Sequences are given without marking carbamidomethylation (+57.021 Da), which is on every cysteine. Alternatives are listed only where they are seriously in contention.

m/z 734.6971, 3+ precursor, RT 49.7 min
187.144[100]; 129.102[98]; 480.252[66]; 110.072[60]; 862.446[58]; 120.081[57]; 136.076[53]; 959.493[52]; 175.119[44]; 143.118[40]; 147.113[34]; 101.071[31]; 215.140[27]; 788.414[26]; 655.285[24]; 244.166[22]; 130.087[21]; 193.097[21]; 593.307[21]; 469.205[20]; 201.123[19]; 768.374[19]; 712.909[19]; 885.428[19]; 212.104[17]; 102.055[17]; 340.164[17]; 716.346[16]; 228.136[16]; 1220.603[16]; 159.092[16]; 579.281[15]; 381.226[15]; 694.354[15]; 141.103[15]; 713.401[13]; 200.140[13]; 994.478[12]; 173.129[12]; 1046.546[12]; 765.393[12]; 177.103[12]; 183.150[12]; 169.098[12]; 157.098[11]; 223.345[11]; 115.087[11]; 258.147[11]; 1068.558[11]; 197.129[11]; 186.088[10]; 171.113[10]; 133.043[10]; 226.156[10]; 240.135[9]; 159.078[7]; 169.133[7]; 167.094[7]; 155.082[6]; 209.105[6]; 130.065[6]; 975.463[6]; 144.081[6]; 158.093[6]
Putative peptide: TLPNQEWLSSSPPATPDHPK, 99%
PTMs: none
Theoretical neutral mass: 2201.0753 Da
Bond coverage: 10 of 19
Measured neutral mass: 2201.069 Da
Order taken from the database: T1-L2, P3-L8, P16-D17
Peak labels: y1 (147.11) | y2 (244.17) | y3 (381.23) | y5 (593.31) | y6 (694.35) | y7 (765.39) | y8 (862.45) | y9 (959.49) | y9++ (480.25) | y12 (1220.60) | y18++ (994.48) | b2 (215.14) | y1-H2O (129.10) | y1-NH3 (130.09) | y2-H2O (226.16) | b2-H2O (197.13) | a2 (187.14) | int(PA-CO) (141.10) | int(PA) (169.10) | int(LS-CO) (173.13) | int(LS) (201.12) | int(PN) (212.10) | int(PNQ) (340.16) | int(PNQE) (469.21) | int(PPATPD) (579.28) | int(PNQEW) (655.29) | int(PNQEWL) (768.37) | Q immonium (101.07) | E immonium (102.06) | H immonium (110.07) | W immonium (159.09)

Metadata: The sample derives from Homo sapiens. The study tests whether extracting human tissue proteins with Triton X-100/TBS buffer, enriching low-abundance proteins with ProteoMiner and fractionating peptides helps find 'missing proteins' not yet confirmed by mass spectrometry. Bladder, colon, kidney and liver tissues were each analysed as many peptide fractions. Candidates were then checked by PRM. How were the ions fragmented? By HCD.